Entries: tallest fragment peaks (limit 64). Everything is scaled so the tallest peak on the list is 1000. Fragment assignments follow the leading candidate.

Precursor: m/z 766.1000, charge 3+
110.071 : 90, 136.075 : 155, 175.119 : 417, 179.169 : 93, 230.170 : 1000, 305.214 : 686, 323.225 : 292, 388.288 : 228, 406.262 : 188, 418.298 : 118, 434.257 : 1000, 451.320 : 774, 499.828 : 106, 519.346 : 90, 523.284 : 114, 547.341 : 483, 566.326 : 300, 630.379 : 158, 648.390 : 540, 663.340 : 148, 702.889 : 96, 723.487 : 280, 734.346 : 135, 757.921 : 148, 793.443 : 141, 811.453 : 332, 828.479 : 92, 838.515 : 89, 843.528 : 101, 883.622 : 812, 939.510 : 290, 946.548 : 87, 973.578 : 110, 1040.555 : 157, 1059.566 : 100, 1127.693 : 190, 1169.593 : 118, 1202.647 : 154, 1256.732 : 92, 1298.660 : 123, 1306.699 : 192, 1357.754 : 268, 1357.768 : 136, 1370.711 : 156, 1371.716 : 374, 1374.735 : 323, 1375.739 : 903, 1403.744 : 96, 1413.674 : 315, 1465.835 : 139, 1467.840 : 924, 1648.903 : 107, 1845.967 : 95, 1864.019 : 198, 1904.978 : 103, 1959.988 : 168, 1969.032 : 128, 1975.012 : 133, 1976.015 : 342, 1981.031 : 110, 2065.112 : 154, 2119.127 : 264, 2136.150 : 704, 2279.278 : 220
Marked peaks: y1 451.320, y2 883.622, y3++ 499.828, y4 1127.693, y5 1256.732, y8 1648.903, b1 434.257, b2 547.341, b3 648.390, b4 811.453, b5 939.510, b6 1040.555, b7 1169.593, b9 1413.674, b10 1845.967, y7-H2O 1467.840, b3-H2O 630.379, b4-H2O 793.443, a1 406.262, a2 519.346, imm(Y) 136.075, whole tag 305.214
Ranking:
1. [+304.2071]-ELTYQTEEDK[+304.2071]K[+304.2071], probability 0.99
Modifications: a TMTpro tag on the N-terminus, a TMTpro tag on K10 and a TMTpro tag on K11
Elemental formula: C83[13C]21H169N17[15N]6O33
Theoretical neutral mass: 2295.2780 Da
Bonds covered: 10 of 10
Protein match: Myosin-6 (Myh6, Q02566)
Protein positions: 1851-1861
Precursor neutral mass: 2295.278 Da
Residues whose order the peaks leave open: none

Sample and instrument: The origin of the sample is Mus musculus. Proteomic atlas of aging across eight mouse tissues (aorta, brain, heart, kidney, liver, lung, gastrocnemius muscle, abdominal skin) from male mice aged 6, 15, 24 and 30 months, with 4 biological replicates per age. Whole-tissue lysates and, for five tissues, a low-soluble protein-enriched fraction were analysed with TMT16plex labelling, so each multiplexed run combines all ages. The sample: strain: C57BL/6J; genotype: wild type; mixed in run: ages 6, 15, 24 and 30 months. The digestion used trypsin. Instrument used: Orbitrap Fusion Lumos.